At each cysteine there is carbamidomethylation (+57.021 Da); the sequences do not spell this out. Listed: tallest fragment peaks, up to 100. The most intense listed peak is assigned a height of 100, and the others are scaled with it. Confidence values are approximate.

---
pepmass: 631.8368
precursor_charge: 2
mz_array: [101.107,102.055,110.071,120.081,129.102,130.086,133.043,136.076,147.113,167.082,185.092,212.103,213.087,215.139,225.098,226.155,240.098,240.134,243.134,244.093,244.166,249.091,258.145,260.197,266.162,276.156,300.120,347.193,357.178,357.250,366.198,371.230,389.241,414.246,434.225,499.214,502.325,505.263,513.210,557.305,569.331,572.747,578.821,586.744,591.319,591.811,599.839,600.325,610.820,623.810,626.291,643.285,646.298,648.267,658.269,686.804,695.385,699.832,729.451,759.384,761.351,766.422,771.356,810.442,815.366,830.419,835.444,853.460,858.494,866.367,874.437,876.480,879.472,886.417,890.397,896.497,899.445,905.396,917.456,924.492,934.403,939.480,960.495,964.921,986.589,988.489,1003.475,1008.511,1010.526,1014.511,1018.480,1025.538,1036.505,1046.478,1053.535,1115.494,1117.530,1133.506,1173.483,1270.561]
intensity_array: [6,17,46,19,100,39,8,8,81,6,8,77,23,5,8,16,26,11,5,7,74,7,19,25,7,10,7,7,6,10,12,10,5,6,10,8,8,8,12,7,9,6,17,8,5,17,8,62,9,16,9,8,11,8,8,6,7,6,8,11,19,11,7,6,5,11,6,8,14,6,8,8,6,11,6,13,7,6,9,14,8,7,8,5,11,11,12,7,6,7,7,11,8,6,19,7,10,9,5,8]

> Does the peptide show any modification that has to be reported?
Yes. Reportable: oxidation on M1.

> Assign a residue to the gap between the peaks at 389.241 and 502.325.
A difference of 113.084 is observed; it matches leucine or isoleucine (L/I), residue mass 113.084.

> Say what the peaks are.
y1-H2O 129.102
y1 147.113
y1-NH3 130.086
y2 260.197
b2-CH4SO 213.087
b6 761.351
E immonium 102.055
y7 858.494
b8 1003.475
y8 986.589
y3-H2O 371.230
b5 648.267
b7 874.437
precursor-CH4SO²⁺ 599.839
y6 729.451
y4 502.325
b8-CH4SO 939.480
a2 249.091
b7-CH4SO 810.442
K immonium 101.107
y3 389.241

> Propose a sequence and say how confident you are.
{"M[Oxidation]EKENILEIK": "secure"}

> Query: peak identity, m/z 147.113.
m/z 147.113 is labelled y1, which refers to the last residue (K), charge 1+.

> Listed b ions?
b5, b6, b7 and b8.

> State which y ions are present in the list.
y1, y2, y3, y4, y6, y7 and y8.